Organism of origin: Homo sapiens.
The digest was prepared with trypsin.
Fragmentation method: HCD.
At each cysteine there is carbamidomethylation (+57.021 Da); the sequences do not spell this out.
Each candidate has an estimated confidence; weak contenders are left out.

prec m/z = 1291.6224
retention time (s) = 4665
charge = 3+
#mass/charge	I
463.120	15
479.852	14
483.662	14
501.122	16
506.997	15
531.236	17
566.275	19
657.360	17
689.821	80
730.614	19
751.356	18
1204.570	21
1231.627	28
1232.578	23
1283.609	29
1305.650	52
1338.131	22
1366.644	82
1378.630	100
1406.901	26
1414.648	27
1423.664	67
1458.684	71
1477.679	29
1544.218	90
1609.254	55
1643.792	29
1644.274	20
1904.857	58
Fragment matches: y11 at 1378.630, y11²⁺ at 689.821, y23²⁺ at 1338.131, y24²⁺ at 1366.644, y25²⁺ at 1423.664, y28²⁺ at 1544.218, y30²⁺ at 1644.274, b7 at 657.360, y25-H2O²⁺ at 1414.648
Interpretation: GILSSQAEGLANGPDVLETDGLQ[Deamidated]EVPLCSCRMETPK (0.55)